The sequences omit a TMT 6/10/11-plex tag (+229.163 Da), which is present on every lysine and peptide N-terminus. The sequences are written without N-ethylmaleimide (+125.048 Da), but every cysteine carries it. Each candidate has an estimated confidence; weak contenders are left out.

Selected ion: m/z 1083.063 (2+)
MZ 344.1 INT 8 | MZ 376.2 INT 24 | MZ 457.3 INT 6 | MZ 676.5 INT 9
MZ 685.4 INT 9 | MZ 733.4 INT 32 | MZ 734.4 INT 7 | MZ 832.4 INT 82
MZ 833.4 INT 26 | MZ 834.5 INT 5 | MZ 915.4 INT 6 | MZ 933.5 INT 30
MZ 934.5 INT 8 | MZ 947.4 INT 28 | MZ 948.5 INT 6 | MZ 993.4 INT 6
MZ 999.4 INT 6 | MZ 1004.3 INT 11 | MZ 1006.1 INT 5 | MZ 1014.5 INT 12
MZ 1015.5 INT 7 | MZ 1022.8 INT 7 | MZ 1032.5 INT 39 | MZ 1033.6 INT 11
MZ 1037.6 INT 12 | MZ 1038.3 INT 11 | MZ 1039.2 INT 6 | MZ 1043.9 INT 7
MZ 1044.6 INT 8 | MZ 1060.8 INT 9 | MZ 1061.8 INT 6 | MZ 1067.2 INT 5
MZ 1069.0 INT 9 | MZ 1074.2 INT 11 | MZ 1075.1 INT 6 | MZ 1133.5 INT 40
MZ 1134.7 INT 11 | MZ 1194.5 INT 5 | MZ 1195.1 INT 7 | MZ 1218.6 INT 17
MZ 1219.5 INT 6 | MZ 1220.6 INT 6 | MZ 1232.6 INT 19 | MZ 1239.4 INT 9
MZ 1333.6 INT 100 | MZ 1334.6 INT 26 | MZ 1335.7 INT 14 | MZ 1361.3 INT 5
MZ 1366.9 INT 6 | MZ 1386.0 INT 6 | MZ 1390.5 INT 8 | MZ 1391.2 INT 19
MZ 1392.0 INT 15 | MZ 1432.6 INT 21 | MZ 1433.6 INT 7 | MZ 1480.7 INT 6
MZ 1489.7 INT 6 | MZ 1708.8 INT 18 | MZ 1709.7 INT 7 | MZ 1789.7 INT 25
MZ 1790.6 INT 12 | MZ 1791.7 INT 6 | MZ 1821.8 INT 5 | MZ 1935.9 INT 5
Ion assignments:
ion	m/z
b1	344.1
y1	376.2
b2	457.3
y4	676.5
b3	685.4
y5	733.4
y5 isotope	734.4
y6	832.4
y6 isotope	833.4
b5-H2O	915.4
b5	933.5
b5 isotope	934.5
y7	947.4
y7 isotope	948.5
b6-H2O	1014.5
b6	1032.5
b6 isotope	1033.6
prec-H2O 2+	1074.2
y8	1133.5
b7	1218.6
b7 isotope	1219.5
y9	1232.6
y10 or b8	1333.6
b9	1432.6
b9 isotope	1433.6
y11	1480.7
b10	1489.7
y12	1708.8
y12 isotope	1709.7
b13	1789.7
b13 isotope	1790.6
y13	1821.8
What it could be:
1) NICFTVWDVGGQDK [99%]
Modifications: only the fixed ones; Elemental formula: C92[13C]8H151N21[15N]2O28S; Intensity explained: 70%; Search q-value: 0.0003; Observed mass: 2164.111 Da

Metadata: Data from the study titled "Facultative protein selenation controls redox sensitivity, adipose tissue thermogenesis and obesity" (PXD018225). The material is from Mus musculus. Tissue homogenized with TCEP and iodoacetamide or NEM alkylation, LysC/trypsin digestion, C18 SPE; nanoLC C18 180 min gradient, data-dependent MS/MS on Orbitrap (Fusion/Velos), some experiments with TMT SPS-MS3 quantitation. enzyme=trypsin. Instrument = LTQ Orbitrap Velos; fragmentation = CID. Fragment m/z values are accurate only to about 0.5.